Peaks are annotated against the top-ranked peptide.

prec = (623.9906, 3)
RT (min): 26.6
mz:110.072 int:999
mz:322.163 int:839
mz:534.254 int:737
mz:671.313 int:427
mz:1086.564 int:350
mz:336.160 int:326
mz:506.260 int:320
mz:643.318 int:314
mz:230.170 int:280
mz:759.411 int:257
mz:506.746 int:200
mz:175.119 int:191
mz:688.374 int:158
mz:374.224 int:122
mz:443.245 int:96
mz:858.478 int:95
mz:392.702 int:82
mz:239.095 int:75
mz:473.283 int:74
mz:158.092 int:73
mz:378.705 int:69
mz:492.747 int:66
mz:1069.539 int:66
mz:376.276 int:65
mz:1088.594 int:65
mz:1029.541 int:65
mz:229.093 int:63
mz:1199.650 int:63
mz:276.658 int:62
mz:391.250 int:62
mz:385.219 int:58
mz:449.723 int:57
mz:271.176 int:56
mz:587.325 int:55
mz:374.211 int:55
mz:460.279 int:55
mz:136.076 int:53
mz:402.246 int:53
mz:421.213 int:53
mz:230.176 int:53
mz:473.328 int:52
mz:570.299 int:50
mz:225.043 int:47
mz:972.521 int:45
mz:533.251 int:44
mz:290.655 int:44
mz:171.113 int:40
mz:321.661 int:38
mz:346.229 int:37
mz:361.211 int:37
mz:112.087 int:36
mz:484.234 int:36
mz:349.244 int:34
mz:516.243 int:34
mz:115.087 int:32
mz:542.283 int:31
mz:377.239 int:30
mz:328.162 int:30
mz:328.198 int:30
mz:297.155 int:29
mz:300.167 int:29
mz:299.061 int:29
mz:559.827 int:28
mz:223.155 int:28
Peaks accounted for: 110.07 immonium H, 534.25 b3, 671.31 b4, 1086.56 y12, 336.16 b4++, 506.26 a3, 643.32 a4, 230.17 whole tag, 759.41 y8, 506.75 b8++, 175.12 y1, 688.37 y7, 374.22 b2, 858.48 y9, 392.70 b5++, 473.28 y5, 158.09 y1-NH3, 1069.54 y12-NH3, 1029.54 y11, 229.09 int. GGN, 1199.65 y13, 385.22 y4-NH3, 449.72 b7++, 271.18 y2-NH3, 587.33 y6, 402.25 y4, 421.21 b6++, 570.30 y6-NH3, 972.52 y10, 171.11 int. IG, 346.23 a2, 112.09 immonium R-NH3, 516.24 b3-H2O, 328.16 int. GGNV, 328.20 y3-NH3
Candidate: [+229.1629]-GSC[+57.0215]HIGGNVATNAGGLR, 99%
Molecular formula: C73[13C]4H129N26[15N]O25S | Precursor mass error: +1.1 ppm | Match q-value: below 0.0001 | Species: Homo sapiens | Neutral mass: 1868.950 Da | Residues the ladder does not order: G1-S2, G14-L16

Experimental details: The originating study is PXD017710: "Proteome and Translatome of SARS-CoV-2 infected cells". Sampled organism(s): Homo sapiens. Recorded for this sample: run type: fraction series; material: cells; fraction: 7. Protein cleavage by trypsin. Acquisition: HCD on Q Exactive HF.